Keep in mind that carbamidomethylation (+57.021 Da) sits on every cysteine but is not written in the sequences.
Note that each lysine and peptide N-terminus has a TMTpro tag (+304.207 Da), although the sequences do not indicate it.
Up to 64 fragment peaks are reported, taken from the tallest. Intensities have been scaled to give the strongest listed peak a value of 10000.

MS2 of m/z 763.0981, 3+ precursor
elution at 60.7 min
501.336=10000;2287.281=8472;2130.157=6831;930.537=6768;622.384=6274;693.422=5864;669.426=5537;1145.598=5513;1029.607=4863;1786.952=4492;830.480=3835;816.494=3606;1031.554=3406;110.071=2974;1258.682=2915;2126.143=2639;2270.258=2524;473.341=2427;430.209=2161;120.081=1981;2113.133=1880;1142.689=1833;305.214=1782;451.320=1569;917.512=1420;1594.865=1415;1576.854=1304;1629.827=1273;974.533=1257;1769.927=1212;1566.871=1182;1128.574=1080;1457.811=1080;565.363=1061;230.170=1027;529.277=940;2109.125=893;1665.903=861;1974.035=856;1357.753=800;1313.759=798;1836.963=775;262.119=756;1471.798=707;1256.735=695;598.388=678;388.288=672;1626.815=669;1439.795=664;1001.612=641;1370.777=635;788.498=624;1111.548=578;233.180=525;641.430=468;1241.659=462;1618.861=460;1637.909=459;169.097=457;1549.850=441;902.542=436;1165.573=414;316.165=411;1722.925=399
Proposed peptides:
  PVPAFNVINGGSHAGNK, probability 99%
Elemental formula: C90[13C]14H165N25[15N]4O28 | Calculated mass: 2286.2730 Da | Mass error: -0.2 ppm | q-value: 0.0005 | Precursor neutral mass: 2286.272 Da | Cleavage: one end was not made by the enzyme
Fragment annotation:
| m/z | ion |
|---|---|
| 451.320 | y1 |
| 565.363 | y2 |
| 622.384 | y3 |
| 693.422 | y4 |
| 830.480 | y5 |
| 917.512 | y6 |
| 974.533 | y7 |
| 1031.554 | y8 |
| 1145.598 | y9 |
| 1258.682 | y10 |
| 1357.753 | y11 |
| 1471.798 | y12 |
| 1618.861 | y13 |
| 1786.952 | y15 |
| 501.336 | b2 |
| 598.388 | b3 |
| 669.426 | b4 |
| 816.494 | b5 |
| 930.537 | b6 |
| 1029.607 | b7 |
| 1142.689 | b8 |
| 1256.735 | b9 |
| 1313.759 | b10 |
| 1370.777 | b11 |
| 1457.811 | b12 |
| 1594.865 | b13 |
| 1665.903 | b14 |
| 1722.925 | b15 |
| 1836.963 | b16 |
| 1128.574 | y9-NH3 |
| 1241.659 | y10-NH3 |
| 1769.927 | y15-NH3 |
| 1439.795 | b12-H2O |
| 1576.854 | b13-H2O |
| 473.341 | a2 |
| 641.430 | a4 |
| 788.498 | a5 |
| 902.542 | a6 |
| 1001.612 | a7 |
| 1566.871 | a13 |
| 1637.909 | a14 |
| 2287.281 | precursor |
| 169.097 | int. PA |
| 262.119 | int. FN |
| 316.165 | int. PAF |
| 430.209 | int. PAFN |
| 529.277 | int. PAFNV |
| 110.071 | imm H |
| 120.081 | imm F |
| 305.214 | whole tag |

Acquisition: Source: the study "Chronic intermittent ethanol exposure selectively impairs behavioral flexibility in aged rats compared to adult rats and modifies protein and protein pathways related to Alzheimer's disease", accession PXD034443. The biological material was derived from Rattus norvegicus. The protease here was trypsin. Spectra were acquired on Q Exactive HF.